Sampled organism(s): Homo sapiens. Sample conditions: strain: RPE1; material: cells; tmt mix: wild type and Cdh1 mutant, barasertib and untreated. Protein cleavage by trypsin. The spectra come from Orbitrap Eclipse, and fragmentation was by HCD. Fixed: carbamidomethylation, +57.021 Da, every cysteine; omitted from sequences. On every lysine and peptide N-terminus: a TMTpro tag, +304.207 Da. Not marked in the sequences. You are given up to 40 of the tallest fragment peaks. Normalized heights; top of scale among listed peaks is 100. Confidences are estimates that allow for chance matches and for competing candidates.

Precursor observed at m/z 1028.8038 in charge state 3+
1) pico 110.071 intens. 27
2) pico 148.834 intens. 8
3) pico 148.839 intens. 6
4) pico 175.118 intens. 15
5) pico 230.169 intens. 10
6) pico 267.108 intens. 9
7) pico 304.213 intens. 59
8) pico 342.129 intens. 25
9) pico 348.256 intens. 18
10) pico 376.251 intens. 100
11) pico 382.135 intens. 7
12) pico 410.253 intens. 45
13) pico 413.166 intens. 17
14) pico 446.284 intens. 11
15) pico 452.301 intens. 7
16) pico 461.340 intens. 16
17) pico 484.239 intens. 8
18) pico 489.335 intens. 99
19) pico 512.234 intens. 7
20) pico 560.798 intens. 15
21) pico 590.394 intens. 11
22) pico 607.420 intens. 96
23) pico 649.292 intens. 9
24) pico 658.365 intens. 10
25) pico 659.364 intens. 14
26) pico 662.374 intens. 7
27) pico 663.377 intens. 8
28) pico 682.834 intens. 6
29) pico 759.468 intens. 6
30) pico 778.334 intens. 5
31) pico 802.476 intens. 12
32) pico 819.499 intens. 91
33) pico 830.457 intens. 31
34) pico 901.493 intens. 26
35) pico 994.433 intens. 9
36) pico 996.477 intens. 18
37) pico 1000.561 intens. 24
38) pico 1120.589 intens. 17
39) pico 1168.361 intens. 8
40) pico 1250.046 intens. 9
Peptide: AIPEDAVHEDS(ph)GDEDGEDPDKR [very likely, 90%]
Mods: phosphorylation on S11
Calculated mass: 3083.3854 Da
Bond coverage: 10 of 21
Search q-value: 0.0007
Protein match: Histone deacetylase 2 (HDAC2, Q92769)
Location: 384-405
Protein's organism: Homo sapiens
Observed mass: 3083.390 Da
Peptide ends: one end was not made by the enzyme
Residues the ladder does not order: P3-D5, H8-D13, E14-D15, G16-D18, P19-D20
Interpreted peaks: y(1) at 175.12; y(2) at 607.42; y(2)^2 at 304.21; y(4) at 819.50; y(4)^2 at 410.25; y(7) at 1120.59; y(7)^2 at 560.80; y(9)^2 at 682.83; b(1) at 376.25; b(2) at 489.34; b(5) at 830.46; b(6) at 901.49; b(7) at 1000.56; y(2)-NH3 at 590.39; y(4)-NH3 at 802.48; a(1) at 348.26; a(2) at 461.34; internal HE at 267.11; internal PED at 342.13; internal HED at 382.14; internal PEDA at 413.17; internal PEDAV at 512.23; internal PEDAVH at 649.29; H immonium at 110.07